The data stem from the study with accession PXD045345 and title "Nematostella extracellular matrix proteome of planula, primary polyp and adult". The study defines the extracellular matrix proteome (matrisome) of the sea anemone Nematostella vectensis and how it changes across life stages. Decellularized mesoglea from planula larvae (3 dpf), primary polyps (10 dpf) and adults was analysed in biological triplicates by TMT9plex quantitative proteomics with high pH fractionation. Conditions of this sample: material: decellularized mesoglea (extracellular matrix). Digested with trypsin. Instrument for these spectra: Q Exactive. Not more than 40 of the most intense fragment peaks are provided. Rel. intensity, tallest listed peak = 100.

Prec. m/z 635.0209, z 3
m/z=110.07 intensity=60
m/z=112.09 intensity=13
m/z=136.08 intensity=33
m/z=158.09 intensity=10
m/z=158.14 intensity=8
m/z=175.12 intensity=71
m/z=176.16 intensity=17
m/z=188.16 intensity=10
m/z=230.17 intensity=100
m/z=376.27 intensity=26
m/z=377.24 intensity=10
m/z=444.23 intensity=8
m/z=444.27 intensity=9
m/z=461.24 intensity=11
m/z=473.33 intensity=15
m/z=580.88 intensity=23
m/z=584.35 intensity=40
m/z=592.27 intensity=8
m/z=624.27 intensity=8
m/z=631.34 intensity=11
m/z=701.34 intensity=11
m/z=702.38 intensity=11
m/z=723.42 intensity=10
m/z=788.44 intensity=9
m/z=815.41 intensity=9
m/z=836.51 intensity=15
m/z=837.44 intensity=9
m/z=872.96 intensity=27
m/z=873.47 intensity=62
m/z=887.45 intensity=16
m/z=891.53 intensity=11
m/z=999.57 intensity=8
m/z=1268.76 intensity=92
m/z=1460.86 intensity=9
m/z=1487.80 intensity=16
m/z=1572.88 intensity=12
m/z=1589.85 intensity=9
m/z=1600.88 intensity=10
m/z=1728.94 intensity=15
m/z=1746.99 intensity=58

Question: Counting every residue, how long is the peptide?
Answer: 14 residues long.

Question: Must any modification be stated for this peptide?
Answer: Reportable modification: yes; a TMT 6/10/11-plex tag on the N-terminus.

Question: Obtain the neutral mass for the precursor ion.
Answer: 1902.041 Da. Working: subtract the proton mass 1.00728 from the m/z, then multiply by 3.

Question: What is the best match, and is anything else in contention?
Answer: (+229.16)-WNTANAYLRPAIQR
Reliability: secure

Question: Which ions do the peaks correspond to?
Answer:
- 112.09: imm(R-NH3)
- 136.08: imm(Y)
- 158.09: y1-NH3
- 175.12: y1
- 230.17: whole tag
- 584.35: y5
- 631.34: b3
- 702.38: b4
- 723.42: y6-NH3
- 836.51: y7-NH3
- 887.45: b6
- 999.57: y8-NH3
- 1487.80: b11
- 1572.88: a12
- 1600.88: b12
- 1728.94: b13